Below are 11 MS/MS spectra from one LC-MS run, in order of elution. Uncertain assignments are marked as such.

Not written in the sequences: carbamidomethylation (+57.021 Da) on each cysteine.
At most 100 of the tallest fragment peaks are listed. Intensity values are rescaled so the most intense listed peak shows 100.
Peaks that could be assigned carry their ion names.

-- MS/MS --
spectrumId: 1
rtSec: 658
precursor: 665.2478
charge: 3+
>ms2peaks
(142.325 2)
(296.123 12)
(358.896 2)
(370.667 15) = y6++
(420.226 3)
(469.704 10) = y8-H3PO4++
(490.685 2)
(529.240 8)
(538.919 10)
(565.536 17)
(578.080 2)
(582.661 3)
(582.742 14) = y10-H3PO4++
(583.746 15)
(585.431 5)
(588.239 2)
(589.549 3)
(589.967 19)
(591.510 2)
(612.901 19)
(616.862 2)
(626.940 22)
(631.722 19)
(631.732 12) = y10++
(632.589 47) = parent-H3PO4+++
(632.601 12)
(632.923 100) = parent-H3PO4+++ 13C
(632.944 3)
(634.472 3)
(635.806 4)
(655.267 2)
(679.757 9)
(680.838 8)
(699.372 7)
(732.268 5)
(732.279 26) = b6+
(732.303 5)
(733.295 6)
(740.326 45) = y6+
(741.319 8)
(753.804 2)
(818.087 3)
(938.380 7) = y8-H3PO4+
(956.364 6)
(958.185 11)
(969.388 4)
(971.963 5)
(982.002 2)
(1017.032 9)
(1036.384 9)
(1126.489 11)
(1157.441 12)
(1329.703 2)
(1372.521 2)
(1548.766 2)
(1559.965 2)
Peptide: RESEDDPES(ph)EPDDHEK
Confidence in the match: 60%
Other candidates: none

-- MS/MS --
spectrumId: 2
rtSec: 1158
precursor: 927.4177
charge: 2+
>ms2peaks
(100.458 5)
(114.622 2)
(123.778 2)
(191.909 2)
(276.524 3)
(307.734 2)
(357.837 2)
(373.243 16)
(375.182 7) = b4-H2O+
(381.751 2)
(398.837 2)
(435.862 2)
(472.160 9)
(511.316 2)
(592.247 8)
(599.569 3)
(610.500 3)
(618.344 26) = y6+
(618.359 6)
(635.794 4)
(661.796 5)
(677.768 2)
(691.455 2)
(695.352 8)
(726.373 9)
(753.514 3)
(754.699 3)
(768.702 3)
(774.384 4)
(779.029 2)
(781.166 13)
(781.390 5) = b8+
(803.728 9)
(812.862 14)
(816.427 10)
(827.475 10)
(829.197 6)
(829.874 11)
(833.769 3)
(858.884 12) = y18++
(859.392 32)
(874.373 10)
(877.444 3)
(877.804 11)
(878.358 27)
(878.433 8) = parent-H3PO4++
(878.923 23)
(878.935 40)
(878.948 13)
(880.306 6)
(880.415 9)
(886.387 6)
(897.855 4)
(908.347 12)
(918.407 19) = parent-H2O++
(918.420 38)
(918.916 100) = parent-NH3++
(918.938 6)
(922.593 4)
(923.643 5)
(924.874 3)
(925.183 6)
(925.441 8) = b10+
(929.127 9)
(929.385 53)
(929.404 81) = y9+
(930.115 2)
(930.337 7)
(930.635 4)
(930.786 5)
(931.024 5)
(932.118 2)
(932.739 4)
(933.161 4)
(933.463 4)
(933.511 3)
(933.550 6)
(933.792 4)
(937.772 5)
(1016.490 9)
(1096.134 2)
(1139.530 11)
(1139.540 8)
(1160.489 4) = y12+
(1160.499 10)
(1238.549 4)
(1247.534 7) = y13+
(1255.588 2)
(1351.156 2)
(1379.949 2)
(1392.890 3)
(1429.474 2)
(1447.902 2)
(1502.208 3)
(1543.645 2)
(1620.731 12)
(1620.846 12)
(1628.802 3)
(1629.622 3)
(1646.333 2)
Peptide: HPASLTSSGSSGS(ph)PSSSIK
Confidence in the match: 65%
Other candidates: HPASLTSSGSS(ph)GSPSSSIK (25%)
The site of the modification is ambiguous.
From protein: Protein TANC1 (TANC1, Q9C0D5) | Species: Homo sapiens

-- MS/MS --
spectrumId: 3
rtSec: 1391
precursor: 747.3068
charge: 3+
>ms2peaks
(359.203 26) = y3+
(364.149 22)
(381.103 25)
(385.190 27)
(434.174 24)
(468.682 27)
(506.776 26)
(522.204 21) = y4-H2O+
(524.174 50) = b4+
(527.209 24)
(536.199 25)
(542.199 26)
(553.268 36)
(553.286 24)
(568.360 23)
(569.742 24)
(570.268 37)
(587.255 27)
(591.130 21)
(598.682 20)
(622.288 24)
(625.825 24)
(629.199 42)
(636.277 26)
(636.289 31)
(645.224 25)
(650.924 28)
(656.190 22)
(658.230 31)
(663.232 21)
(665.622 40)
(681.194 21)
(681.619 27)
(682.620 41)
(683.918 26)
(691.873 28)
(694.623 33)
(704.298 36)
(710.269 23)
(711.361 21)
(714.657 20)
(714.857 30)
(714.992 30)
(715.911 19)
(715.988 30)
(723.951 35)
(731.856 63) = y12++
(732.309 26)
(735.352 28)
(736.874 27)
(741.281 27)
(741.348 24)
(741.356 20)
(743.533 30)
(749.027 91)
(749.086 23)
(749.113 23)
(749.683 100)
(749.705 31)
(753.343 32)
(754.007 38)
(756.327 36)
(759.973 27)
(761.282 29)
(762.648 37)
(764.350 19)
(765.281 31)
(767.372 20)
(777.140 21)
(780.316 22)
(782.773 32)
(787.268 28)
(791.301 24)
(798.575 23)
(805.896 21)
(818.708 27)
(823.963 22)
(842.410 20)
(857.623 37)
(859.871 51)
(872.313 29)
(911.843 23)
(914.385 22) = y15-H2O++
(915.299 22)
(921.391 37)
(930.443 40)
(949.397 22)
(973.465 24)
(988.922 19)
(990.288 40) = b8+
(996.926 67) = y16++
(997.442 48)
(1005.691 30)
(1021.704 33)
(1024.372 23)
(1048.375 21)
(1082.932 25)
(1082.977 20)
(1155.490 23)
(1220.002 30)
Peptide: SCFESS(ph)PDPELKSRT(ph)PSR
Confidence in the match: 40%
Other candidates: SCFES(ph)SPDPELKSRT(ph)PSR (15%); SCFES(ph)S(ph)PDPELKSRTPSR (10%); SCFESS(ph)PDPELKS(ph)RTPSR (10%)
The site of the modification is ambiguous.

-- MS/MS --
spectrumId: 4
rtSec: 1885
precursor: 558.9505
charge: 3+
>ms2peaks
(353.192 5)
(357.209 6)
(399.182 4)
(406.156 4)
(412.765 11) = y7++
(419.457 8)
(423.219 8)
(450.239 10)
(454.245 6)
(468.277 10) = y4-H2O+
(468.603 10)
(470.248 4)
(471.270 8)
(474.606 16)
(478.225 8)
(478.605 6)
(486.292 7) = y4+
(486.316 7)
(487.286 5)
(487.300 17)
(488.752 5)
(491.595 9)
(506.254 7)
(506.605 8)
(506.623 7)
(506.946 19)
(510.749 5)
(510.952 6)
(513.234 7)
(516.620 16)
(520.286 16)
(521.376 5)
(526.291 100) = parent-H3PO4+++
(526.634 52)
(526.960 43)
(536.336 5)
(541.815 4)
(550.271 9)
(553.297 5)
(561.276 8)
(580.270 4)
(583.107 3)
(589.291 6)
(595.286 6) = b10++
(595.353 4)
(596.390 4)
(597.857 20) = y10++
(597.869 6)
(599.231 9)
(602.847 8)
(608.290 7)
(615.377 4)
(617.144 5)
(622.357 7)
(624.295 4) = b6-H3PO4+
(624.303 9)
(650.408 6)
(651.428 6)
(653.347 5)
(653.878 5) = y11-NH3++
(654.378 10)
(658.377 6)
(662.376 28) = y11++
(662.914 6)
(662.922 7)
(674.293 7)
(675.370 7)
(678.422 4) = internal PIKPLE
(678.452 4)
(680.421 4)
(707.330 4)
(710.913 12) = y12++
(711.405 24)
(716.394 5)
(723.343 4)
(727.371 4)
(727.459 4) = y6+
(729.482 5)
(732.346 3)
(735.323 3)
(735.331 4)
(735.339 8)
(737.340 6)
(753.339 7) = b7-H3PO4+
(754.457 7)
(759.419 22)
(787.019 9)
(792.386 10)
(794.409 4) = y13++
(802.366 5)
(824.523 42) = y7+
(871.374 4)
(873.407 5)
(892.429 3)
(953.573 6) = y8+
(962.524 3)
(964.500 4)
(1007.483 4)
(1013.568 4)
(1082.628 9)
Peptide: SS(ph)PEIQEPIKPLEK
Confidence in the match: 75%
Other candidates: S(ph)SPEIQEPIKPLEK (25%)
The site of the modification is ambiguous.
From protein: RAB11-binding protein RELCH (RELCH, Q9P260) | Species: Homo sapiens

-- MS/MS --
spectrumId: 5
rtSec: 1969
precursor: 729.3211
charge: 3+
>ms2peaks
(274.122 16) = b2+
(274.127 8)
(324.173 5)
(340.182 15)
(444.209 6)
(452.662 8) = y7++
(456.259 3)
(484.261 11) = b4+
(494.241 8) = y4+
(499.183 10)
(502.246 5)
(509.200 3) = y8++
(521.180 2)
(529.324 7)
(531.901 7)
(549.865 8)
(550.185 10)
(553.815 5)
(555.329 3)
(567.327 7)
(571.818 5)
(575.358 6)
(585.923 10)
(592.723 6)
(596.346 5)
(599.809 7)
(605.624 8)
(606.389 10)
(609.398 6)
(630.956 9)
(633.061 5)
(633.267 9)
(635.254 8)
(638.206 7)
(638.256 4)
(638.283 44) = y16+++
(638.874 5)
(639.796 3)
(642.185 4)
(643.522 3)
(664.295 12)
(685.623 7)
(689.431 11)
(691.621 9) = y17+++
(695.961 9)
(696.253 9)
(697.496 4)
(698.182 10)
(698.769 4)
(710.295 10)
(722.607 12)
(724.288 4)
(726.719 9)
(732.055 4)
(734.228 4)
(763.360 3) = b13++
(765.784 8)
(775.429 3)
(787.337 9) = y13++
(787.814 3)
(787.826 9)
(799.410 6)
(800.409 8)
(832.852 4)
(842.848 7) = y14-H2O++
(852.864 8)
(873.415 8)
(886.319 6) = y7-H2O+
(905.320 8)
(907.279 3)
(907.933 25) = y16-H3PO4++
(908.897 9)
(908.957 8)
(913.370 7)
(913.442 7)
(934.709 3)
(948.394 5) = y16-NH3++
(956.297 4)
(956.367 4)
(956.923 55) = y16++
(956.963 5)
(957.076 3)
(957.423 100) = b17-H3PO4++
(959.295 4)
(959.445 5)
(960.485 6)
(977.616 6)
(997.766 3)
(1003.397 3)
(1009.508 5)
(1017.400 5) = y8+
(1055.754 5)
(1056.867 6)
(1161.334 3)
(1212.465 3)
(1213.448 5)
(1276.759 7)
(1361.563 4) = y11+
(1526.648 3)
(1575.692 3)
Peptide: LCPIEPDKSELENS(ph)GFDR
Confidence in the match: 99%
Other candidates: none
Monoisotopic mass: 2184.9399 Da | Precursor error: +0.7 ppm | Bond coverage: 9 of 17 | From protein: Ubiquitin carboxyl-terminal hydrolase 37 (USP37, Q86T82) | Species: Homo sapiens | Order taken from the database: P3-I4, P6-D7, K8-E10, E12-N13, G15-R18

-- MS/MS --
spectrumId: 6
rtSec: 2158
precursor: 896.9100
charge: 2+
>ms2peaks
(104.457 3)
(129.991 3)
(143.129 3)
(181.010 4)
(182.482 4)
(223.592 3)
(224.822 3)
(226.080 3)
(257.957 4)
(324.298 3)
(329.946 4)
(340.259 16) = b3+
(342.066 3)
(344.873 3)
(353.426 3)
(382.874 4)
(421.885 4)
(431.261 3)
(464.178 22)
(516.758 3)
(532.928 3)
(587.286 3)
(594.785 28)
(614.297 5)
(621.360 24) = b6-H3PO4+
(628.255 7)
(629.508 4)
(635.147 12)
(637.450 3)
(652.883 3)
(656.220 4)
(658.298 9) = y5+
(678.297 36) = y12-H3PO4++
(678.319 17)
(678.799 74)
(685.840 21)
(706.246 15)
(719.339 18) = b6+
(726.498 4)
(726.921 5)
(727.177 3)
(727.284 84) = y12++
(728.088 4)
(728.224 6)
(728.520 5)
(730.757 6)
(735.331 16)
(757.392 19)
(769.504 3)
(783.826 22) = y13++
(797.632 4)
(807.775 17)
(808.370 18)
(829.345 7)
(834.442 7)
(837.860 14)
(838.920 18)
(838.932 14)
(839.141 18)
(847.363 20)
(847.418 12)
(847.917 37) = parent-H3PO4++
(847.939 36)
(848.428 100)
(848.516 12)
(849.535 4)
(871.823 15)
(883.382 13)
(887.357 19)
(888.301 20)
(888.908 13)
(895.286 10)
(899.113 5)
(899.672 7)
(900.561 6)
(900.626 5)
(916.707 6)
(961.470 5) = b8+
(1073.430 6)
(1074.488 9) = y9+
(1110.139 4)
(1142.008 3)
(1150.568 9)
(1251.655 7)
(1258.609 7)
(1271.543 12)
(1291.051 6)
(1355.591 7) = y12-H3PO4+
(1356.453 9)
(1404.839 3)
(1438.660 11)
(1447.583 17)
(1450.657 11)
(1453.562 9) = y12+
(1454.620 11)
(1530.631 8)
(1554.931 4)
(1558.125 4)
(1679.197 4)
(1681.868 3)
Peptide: ILIPS(ph)DIESSKSS(ph)TR
Confidence in the match: 40%
Other candidates: ILIPS(ph)DIESSKS(ph)STR (20%); ILIPS(ph)DIES(ph)SKSSTR (10%); ILIPS(ph)DIESS(ph)KSSTR (10%)
The site of the modification is ambiguous.

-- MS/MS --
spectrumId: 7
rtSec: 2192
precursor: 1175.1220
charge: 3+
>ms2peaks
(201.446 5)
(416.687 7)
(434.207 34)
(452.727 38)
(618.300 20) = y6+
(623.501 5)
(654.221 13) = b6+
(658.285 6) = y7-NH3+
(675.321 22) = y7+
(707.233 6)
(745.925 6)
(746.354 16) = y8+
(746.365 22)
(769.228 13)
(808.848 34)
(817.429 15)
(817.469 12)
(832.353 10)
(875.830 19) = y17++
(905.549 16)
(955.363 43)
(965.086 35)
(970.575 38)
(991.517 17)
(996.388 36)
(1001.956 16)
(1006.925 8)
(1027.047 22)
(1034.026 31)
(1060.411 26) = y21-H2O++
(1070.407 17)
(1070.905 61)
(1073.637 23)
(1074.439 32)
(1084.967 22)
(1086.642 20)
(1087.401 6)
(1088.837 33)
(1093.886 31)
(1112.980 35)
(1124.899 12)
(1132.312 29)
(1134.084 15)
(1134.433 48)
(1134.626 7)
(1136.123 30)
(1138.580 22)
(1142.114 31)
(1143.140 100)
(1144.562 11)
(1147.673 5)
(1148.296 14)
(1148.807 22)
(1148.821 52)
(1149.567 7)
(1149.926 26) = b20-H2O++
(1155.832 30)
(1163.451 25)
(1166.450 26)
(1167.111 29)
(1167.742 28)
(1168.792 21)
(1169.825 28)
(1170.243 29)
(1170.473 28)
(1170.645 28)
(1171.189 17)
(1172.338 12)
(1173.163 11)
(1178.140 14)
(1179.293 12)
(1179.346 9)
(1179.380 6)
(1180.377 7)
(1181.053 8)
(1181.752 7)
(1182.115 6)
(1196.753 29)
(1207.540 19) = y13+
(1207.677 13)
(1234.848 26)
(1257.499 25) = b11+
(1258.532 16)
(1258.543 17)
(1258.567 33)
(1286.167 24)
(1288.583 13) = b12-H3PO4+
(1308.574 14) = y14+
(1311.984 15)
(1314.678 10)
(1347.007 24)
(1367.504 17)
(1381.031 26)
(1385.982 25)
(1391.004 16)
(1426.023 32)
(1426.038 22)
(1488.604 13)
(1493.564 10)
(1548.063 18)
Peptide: RGSDAS(ph)DFDLLETQSACS(ph)DTSESSAAGGQGNSR
Confidence in the match: 15%
Other candidates: RGSDAS(ph)DFDLLETQS(ph)ACSDTSESSAAGGQGNSR (15%); RGS(ph)DASDFDLLETQSACS(ph)DTSESSAAGGQGNSR (15%); RGS(ph)DASDFDLLETQS(ph)ACSDTSESSAAGGQGNSR (15%)
The site of the modification is ambiguous.

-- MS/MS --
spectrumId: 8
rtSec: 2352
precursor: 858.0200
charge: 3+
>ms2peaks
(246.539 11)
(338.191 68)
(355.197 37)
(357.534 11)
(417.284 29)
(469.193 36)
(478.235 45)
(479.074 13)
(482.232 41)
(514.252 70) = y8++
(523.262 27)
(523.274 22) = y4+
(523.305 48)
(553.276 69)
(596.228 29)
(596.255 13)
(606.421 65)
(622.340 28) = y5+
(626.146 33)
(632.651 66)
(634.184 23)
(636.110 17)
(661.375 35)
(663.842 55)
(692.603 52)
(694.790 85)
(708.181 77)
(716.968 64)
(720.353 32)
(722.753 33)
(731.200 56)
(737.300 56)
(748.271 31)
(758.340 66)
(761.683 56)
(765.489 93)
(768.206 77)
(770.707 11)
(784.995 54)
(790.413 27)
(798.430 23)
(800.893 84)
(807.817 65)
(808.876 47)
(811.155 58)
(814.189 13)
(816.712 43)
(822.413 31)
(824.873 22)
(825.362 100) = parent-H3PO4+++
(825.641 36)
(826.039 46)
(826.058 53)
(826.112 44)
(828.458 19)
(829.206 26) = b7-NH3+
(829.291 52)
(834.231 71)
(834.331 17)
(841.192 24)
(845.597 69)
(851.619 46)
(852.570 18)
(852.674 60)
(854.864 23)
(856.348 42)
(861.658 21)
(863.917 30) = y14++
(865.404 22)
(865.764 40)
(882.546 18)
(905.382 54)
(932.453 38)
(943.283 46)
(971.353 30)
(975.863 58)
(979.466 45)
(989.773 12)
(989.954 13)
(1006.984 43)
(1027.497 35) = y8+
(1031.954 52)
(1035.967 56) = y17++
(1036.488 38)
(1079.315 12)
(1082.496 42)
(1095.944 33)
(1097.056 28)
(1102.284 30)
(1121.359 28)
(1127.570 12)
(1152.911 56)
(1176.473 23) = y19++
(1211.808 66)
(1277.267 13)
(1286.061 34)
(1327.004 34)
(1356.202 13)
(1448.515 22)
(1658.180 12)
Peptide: GYNS(ph)DDNLCEPSLEFEVPNHR
Confidence in the match: 45%
Other candidates: GY(ph)NSDDNLCEPSLEFEVPNHR (45%)
The site of the modification is ambiguous.
From protein: Protein Daple (CCDC88C, Q9P219) | Species: Homo sapiens

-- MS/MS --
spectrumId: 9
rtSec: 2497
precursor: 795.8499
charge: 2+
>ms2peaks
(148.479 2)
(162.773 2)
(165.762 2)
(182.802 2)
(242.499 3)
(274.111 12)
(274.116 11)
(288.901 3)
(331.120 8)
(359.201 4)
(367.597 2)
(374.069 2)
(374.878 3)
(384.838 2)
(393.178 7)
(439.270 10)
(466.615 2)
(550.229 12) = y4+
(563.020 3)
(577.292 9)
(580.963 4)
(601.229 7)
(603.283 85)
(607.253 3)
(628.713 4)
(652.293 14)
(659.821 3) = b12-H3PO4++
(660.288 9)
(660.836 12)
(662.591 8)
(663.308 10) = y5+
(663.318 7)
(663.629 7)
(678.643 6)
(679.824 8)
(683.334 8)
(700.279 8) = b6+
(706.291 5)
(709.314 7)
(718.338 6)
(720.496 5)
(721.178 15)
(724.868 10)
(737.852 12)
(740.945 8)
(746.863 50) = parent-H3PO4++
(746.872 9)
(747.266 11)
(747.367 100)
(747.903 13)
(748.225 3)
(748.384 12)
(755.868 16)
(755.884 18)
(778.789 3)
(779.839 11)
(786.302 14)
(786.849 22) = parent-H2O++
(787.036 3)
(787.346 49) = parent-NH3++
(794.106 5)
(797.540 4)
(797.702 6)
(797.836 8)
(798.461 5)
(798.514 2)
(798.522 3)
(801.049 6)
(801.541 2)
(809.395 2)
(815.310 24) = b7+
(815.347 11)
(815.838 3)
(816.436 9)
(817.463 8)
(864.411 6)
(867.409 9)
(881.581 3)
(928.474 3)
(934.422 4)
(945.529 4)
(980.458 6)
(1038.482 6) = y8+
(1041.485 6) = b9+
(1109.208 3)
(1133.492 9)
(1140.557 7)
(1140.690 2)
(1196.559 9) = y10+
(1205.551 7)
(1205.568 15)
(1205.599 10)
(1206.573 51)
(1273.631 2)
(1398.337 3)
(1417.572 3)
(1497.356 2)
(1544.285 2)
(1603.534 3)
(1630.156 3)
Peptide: ARS(ph)GTFDLLEMDR
Confidence in the match: 95%
Other candidates: none
Monoisotopic mass: 1589.6909 Da | Precursor error: -3.6 ppm | Bond coverage: 6 of 12 | From protein: 4'-phosphopantetheine phosphatase (PANK4, Q9NVE7) | Species: Homo sapiens | Order taken from the database: A1-S3, G4-T5, E10-R13

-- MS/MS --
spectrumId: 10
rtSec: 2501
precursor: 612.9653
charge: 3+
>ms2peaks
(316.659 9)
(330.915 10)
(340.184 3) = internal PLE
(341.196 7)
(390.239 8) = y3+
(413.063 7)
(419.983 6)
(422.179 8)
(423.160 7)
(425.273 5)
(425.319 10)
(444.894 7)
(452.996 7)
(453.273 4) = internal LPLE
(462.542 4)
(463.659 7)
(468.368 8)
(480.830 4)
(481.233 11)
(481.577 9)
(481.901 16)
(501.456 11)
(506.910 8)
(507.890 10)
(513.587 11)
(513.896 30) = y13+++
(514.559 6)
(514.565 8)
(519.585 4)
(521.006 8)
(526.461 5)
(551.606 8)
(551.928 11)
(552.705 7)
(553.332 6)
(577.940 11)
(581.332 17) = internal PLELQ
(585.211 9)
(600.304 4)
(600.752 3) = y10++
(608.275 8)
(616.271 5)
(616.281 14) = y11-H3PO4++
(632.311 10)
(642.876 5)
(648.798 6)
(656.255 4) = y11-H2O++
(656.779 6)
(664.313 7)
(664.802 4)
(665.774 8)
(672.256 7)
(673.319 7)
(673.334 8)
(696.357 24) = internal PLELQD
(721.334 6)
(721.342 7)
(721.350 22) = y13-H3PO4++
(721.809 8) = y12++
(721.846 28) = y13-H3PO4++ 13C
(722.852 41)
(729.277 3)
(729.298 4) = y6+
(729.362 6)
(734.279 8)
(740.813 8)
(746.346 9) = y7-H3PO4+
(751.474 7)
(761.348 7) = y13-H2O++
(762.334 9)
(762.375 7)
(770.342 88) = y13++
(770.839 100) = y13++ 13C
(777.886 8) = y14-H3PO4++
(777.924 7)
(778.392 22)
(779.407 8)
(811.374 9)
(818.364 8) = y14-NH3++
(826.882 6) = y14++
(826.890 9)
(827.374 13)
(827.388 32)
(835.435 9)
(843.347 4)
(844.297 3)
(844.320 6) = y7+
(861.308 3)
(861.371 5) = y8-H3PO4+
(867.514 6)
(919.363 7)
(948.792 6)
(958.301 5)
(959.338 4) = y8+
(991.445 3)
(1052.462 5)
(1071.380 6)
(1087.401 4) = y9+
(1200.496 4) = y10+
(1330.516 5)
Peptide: ALLPLELQDDGS(ph)DSRK
Confidence in the match: 80%
Other candidates: ALLPLELQDDGSDS(ph)RK (20%)
The site of the modification is ambiguous.
From protein: Vacuolar protein sorting-associated protein 72 homolog (VPS72, Q15906) | Species: Homo sapiens

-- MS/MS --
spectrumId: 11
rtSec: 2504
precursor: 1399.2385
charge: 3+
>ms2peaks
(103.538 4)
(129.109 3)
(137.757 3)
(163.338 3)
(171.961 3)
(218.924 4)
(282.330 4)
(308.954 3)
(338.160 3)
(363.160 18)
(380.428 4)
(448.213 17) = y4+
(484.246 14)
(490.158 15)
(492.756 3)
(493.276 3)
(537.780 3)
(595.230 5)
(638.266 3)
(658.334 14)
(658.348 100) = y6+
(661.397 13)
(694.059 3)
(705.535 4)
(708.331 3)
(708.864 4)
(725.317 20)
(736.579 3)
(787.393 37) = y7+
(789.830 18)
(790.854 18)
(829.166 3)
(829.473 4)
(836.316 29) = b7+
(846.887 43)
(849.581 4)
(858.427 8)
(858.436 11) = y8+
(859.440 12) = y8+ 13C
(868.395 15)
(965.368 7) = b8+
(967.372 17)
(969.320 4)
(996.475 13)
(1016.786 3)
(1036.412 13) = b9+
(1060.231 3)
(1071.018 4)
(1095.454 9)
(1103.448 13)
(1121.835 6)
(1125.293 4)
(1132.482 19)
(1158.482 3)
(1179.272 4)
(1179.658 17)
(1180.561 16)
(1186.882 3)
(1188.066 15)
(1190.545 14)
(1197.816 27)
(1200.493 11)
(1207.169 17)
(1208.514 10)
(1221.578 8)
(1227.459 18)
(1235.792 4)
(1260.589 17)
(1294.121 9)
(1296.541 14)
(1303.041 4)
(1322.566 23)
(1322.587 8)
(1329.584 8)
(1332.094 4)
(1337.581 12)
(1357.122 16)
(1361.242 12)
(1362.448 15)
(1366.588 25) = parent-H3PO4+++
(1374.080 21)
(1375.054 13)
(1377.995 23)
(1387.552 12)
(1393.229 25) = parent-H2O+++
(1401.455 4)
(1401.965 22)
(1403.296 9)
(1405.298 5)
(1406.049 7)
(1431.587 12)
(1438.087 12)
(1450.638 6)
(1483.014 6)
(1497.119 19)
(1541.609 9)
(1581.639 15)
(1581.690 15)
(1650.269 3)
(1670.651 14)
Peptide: NLS(ph)PSQEEAGLEDGVSGEISDTELEQTDS(ph)CAEPLSEGR
Confidence in the match: 35%
Other candidates: NLSPS(ph)QEEAGLEDGVSGEISDTELEQTDS(ph)CAEPLSEGR (10%); NLS(ph)PSQEEAGLEDGVSGEISDTELEQT(ph)DSCAEPLSEGR (10%)
The site of the modification is ambiguous.

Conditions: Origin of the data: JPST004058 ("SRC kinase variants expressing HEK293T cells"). Taxonomy: Homo sapiens. The sample: strain: HEK293T; material: cell lysate; extract: TiO2 phosphopeptide enrichment; genotype: GFP only (control). Enzyme used for proteolysis: trypsin.